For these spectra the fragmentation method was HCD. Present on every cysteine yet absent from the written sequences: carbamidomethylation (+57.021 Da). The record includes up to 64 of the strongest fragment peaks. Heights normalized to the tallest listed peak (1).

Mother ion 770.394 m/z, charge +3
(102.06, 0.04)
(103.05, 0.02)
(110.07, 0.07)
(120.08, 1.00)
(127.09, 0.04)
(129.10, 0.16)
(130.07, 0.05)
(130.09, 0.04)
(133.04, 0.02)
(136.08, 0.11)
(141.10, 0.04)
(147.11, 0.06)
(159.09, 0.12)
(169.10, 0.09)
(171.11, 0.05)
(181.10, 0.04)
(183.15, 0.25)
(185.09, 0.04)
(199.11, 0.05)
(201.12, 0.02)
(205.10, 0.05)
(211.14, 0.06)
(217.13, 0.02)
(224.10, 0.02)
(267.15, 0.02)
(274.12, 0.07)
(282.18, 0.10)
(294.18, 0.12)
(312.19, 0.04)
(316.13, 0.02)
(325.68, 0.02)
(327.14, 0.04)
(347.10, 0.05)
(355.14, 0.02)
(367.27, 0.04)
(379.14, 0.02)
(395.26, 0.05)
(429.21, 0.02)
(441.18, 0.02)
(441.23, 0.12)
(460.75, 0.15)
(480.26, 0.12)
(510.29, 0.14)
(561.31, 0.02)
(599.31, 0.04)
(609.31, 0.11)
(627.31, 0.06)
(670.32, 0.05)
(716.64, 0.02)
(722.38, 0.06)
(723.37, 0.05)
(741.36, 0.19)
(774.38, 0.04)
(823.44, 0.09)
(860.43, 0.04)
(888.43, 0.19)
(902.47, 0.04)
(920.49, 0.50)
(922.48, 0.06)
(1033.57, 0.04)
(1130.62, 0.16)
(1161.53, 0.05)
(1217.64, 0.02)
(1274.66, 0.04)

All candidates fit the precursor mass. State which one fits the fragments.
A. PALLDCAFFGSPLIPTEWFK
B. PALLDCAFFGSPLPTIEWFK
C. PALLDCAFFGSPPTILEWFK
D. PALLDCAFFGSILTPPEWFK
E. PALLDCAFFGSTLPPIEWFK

The answer is PALLDCAFFGSPLPTIEWFK, option B. Tally of matched b and y ions: 17 for A, 19 for B, 16 for C, 14 for D and 15 for E.

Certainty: secure, 99%
Ion assignments: 102.06 = imm. E | 120.08 = imm. F | 129.10 = y1-H2O | 130.09 = y1-NH3 | 133.04 = imm. C(cam) | 141.10 = a2 | 147.11 = y1 | 159.09 = imm. W | 169.10 = b2 | 171.11 = internal PT-CO | 181.10 = internal PT-H2O | 183.15 = internal PL-CO | 185.09 = internal SP | 199.11 = internal PT | 205.10 = internal FG | 211.14 = internal PL | 282.18 = b3 | 294.18 = y2 | 312.19 = internal LPT | 316.13 = internal EW | 347.10 = internal DCA | 367.27 = a4 | 379.14 = internal CAF | 395.26 = b4 | 441.23 = internal PTIE | 460.75 = y7^2 | 480.26 = y3 | 510.29 = b5 | 609.31 = y4 | 627.31 = internal PTIEW | 670.32 = b6 | 722.38 = y5 | 741.36 = b7 | 774.38 = internal PTIEWF | 823.44 = y6 | 888.43 = b8 | 902.47 = y7-H2O | 920.49 = y7 | 1033.57 = y8 | 1130.62 = y9 | 1161.53 = b11-H2O | 1217.64 = y10 | 1274.66 = y11